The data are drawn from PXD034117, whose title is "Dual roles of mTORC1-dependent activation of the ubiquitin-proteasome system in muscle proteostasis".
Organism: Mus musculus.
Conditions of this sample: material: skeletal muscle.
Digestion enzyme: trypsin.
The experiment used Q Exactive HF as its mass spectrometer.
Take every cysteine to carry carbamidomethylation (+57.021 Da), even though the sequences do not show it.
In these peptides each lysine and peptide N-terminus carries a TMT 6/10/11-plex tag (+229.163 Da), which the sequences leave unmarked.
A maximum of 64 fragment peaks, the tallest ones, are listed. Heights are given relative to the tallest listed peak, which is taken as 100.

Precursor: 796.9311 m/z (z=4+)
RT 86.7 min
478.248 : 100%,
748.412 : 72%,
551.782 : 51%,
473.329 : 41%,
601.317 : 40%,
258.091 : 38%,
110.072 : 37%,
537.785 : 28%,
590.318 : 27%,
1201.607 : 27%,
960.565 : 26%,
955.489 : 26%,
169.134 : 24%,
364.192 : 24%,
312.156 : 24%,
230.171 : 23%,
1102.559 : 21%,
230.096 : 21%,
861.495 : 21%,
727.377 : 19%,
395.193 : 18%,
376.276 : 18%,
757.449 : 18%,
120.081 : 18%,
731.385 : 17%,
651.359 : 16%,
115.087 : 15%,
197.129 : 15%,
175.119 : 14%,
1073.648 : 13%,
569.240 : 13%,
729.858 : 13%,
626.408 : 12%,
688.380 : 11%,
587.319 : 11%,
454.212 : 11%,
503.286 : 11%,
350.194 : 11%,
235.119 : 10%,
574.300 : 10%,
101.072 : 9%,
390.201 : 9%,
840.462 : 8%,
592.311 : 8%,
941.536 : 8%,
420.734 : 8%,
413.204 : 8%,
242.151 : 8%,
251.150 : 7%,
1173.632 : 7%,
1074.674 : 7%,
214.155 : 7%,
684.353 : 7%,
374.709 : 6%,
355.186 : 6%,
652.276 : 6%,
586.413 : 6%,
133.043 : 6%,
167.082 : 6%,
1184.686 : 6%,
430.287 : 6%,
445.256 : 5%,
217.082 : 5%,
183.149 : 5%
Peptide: CLSHLDFVPCPVDTIQIVLPPHLER - 99%
Molecular formula: C141[13C]4H231N36[15N]O39S2 | Monoisotopic mass: 3183.6776 Da | Explained intensity: 76% | Bond coverage: 15 of 24 | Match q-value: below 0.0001 | Species: Mus musculus | Observed mass: 3183.695 Da | Order not shown by the fragments: P9-C10, P11-Q16, P21-E24
Peak annotations:
- Q immonium, 101.072
- H immonium, 110.072
- F immonium, 120.081
- C(cam) immonium, 133.043
- internal VP-28, 169.134
- y_1, 175.119
- internal VP, 197.129
- internal IQ-28, 214.155
- internal DT, 217.082
- internal PC-28, 230.096
- cleaved tag, 230.171
- internal PH, 235.119
- internal IQ, 242.151
- internal HL, 251.150
- internal PC, 258.091
- internal PVD, 312.156
- b_4-18(2+), 355.186
- b_4(2+), 364.192
- y_6(2+), 374.709
- b_1, 390.201
- internal PVDT, 413.204
- b_5(2+), 420.734
- internal LPPH, 445.256
- internal VPCP, 454.212
- b_6(2+), 478.248
- b_2, 503.286
- b_7(2+), 551.782
- internal PCPVD, 569.240
- internal PPHLE, 574.300
- b_3, 590.318
- b_8-18(2+), 592.311
- b_8(2+), 601.317
- y_5, 651.359
- b_4, 727.377
- b_10(2+), 729.858
- y_6-17, 731.385
- y_6, 748.412
- b_5, 840.462
- y_7, 861.495
- b_6, 955.489
- y_8, 960.565
- y_9, 1073.648
- b_7, 1102.559
- y_10-17, 1184.686